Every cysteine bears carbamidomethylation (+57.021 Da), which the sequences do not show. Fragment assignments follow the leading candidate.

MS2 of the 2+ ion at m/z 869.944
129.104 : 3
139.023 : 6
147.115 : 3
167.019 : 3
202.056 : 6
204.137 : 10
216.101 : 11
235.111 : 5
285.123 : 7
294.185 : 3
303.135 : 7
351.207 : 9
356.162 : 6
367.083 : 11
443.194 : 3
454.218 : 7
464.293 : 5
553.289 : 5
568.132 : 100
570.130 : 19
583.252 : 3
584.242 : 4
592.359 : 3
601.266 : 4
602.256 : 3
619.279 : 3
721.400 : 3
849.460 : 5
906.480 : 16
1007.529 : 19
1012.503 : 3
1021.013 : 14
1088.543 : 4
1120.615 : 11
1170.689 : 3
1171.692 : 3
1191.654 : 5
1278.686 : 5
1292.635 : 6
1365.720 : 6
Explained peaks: y10+ (1007.53); y9+ (906.48); y11+ (1120.62); b2+ (216.10); y2+ (204.14); y3+ (351.21); b3-H2O+ (285.12); b3+ (303.14); b4-H2O+ (356.16); y14+ (1365.72); y12+ (1191.65); y13+ (1278.69); y4+ (464.29); y8+ (849.46); b7-H2O+ (601.27); y1+ (147.12); y1-H2O+ (129.10); b5-H2O+ (443.19); y5+ (592.36); b7-NH3+ (602.26); y6+ (721.40); b7+ (619.28)
Peptide: TNSASSALTGGAEQLFGK
Probability: 0.99
Formula: C73H119N21O28
Share of listed intensity explained: 42%
Bonds covered: 15 of 17
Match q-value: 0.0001

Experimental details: Sample conditions: material: bacterial cells; medium: meat simulation medium; time: exponential growth phase. The peptides come from proteins digested with trypsin. Fragment spectra were generated by HCD and measured on Q Exactive HF-X.